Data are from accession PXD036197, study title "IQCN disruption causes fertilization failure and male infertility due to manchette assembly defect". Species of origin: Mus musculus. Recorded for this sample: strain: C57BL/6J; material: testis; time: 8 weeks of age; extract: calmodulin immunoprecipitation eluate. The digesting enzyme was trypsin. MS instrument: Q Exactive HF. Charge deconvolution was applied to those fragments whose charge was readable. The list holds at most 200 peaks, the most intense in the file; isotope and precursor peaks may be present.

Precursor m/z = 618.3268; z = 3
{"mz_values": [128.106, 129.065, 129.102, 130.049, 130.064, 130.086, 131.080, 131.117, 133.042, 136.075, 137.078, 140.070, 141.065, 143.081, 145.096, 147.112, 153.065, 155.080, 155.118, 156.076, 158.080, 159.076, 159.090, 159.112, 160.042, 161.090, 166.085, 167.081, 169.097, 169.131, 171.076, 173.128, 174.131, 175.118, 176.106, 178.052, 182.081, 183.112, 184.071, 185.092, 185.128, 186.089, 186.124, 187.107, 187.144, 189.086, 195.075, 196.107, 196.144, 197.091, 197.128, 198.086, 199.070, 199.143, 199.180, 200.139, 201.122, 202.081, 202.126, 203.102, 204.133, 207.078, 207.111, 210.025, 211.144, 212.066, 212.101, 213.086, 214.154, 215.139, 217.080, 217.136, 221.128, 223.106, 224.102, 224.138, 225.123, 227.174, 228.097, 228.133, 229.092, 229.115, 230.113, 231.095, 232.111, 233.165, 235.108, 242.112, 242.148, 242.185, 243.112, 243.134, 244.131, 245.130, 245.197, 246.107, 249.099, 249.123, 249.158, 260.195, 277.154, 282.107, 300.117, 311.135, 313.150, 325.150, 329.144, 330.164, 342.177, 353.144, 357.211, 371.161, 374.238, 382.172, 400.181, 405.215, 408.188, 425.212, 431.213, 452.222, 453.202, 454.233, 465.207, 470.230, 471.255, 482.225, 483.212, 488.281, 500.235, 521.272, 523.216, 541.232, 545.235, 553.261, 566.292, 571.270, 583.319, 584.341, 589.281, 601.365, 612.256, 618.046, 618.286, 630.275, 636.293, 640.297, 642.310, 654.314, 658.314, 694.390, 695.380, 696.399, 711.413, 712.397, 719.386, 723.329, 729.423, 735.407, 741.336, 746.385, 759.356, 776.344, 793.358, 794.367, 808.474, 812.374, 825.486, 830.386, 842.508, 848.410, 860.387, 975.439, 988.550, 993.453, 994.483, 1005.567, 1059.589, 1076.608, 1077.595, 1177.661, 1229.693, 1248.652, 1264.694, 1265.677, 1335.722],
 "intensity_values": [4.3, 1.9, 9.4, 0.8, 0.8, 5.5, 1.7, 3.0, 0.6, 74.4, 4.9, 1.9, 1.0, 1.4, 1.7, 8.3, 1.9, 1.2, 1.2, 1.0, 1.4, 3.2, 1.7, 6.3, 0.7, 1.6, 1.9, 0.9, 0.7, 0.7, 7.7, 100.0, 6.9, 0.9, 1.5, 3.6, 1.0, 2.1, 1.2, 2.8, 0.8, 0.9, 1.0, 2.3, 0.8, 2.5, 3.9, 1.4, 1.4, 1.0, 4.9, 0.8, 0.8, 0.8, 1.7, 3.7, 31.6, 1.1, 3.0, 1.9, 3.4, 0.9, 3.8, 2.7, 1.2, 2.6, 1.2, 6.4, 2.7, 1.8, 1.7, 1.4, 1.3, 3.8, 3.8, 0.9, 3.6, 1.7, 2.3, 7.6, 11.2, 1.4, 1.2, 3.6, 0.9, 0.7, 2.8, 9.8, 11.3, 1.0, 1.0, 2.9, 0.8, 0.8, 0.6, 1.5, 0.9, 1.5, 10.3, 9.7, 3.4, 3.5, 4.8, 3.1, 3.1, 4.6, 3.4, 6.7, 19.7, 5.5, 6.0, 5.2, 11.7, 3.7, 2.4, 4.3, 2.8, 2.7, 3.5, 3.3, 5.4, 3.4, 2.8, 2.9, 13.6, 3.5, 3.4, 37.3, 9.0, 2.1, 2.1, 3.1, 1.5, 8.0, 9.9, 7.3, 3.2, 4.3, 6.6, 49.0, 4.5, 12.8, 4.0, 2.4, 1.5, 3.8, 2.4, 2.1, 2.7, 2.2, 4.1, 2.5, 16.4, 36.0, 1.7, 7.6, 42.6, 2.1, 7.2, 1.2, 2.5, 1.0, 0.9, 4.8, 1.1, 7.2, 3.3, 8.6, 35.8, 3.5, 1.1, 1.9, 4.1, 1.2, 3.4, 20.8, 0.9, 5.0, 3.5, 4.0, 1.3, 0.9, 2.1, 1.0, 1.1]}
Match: SLETSASTAYLQINNLK
Assignment confidence: confident
Formula: C80H133N21O29 | Monoisotopic mass: 1851.9578 Da | Mass error: +0.4 ppm | Matched intensity: 68% | Cleavage: one end was not made by the enzyme | Order not shown by the fragments: S1-L2
What each peak is: 129.102 is y1-18, 130.086 is y1-17, 131.080 is internal SA-28, 136.075 is imm(Y), 137.078 is imm(Y)+i, 141.065 is internal SA-18, 147.112 is y1, 159.076 is internal SA, 161.090 is internal TS-28, 171.076 is internal TS-18, 173.128 is a2, 174.131 is a2+i, 183.112 is b2-18, 189.086 is internal TS, 200.139 is internal IN-28, 201.122 is b2, 202.126 is b2+i, 203.102 is internal ET-28, 207.111 is internal AY-28, 213.086 is internal ET-18, 214.154 is internal LQ-28, 215.139 is internal LE-28, 225.123 is internal LE-18, 228.097 is internal SAS-18, 228.133 is internal IN, 229.092 is internal NN, 231.095 is internal ET, 235.108 is internal AY, 242.148 is internal LQ, 242.185 is y2-18, 243.134 is internal LE, 246.107 is internal SAS, 249.158 is internal YL-28, 260.195 is y2, 277.154 is internal YL, 330.164 is b3, 342.177 is internal INN, 357.211 is y3-17, 374.238 is y3, 405.215 is internal YLQ, 431.213 is b4, 471.255 is y4-17, 488.281 is y4, 500.235 is b5-18, 571.270 is b6-18, 584.341 is y5-17, 589.281 is b6, 601.365 is y5, 712.397 is y6-17, 729.423 is y6, 759.356 is b8-18, 825.486 is y7-17, 830.386 is b9-18, 842.508 is y7, 988.550 is y8-17, 993.453 is b10-18, 1005.567 is y8, 1059.589 is y9-17, 1076.608 is y9, 1177.661 is y10, 1264.694 is y11, 1335.722 is y12